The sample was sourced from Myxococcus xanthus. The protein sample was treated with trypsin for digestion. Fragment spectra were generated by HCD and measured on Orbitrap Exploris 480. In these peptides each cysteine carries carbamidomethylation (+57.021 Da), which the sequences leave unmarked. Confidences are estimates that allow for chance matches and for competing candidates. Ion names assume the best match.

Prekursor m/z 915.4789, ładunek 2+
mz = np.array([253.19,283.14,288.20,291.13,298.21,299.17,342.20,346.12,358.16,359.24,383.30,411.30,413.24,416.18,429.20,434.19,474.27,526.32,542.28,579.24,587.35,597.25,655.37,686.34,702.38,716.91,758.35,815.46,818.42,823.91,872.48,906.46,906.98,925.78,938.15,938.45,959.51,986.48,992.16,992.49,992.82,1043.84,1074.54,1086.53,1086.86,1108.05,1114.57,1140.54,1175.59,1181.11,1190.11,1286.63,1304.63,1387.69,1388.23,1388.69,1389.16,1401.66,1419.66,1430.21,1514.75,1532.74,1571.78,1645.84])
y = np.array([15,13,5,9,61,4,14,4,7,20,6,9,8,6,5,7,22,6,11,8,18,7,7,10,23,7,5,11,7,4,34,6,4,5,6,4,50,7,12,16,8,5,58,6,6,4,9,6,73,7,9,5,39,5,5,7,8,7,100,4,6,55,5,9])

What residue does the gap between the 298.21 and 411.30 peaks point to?
A residue mass of 113.08, that of leucine or isoleucine (L/I), matches the observed gap of 113.09.

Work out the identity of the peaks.
288.20 y2, 359.24 y3, 474.27 y4, 587.35 y5, 702.38 y6, 815.46 y7, 872.48 y8, 959.51 y9, 1074.54 y10, 1175.59 y11, 1304.63 y12, 1419.66 y13, 1532.74 y14, 1645.84 y15, 298.21 b3, 411.30 b4, 526.32 b5, 655.37 b6, 1286.63 y12-H2O, 1401.66 y13-H2O, 1514.75 y14-H2O, 383.30 a4, 906.98 precursor-NH3(2+), 342.20 int. ILD, 346.12 int. DET, 413.24 int. AILD

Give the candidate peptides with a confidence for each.
* LAILDETDSGLDIDALR, 99%

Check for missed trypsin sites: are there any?
Missed sites: 0.

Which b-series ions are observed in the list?
b3, b4, b5 and b6.

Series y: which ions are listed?
y2, y3, y4, y5, y6, y7, y8, y9, y10, y11, y12, y13, y14 and y15.

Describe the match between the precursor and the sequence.
The theoretical m/z is 915.4782, which gives an error of +0.8 ppm.